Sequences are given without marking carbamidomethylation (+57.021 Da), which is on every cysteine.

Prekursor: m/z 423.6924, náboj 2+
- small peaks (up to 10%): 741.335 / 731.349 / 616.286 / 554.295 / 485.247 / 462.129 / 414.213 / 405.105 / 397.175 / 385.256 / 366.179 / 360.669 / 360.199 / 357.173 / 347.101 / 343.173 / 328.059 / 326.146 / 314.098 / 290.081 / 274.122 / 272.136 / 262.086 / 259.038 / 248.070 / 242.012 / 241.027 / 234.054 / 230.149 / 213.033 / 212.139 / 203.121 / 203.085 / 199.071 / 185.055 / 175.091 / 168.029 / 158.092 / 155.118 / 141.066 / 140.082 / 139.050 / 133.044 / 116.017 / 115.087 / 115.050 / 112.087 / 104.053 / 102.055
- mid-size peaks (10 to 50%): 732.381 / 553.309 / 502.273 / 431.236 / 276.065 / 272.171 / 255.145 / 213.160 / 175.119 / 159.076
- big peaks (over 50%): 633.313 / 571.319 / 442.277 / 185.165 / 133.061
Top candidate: DCEGLPR (firm, 99%)
PTMs: only the fixed ones; Chemical formula: C33H55N11O13S; Calculated mass: 845.3702 Da; Precursor error: +0.1 ppm; Share of listed intensity explained: 44%; Cleavages seen: 6 of 6; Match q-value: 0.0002; Observed mass: 845.370 Da
Assignments: immonium E at 102.055 | immonium R-NH3 at 112.087 | immonium C(cam) at 133.044 | y1-NH3 at 158.092 | y1 at 175.119 | a2 at 248.070 | y2-NH3 at 255.145 | CE-CO internal at 262.086 | y2 at 272.171 | b2 at 276.065 | CE internal at 290.081 | CEG internal at 347.101 | y6-H2O 2+ at 357.173 | y6 2+ at 366.179 | y3 at 385.256 | b3 at 405.105 | y4 at 442.277 | b4 at 462.129 | y5-H2O at 553.309 | y5-NH3 at 554.295 | y5 at 571.319 | y6 at 731.349

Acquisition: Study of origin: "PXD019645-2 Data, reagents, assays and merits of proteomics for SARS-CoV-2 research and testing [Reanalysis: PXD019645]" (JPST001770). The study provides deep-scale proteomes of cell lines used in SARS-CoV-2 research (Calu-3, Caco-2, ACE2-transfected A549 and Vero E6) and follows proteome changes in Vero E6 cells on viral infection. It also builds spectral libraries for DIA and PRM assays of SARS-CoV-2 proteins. The peptides result from digestion with trypsin. Acquisition instrument: Orbitrap Fusion Lumos.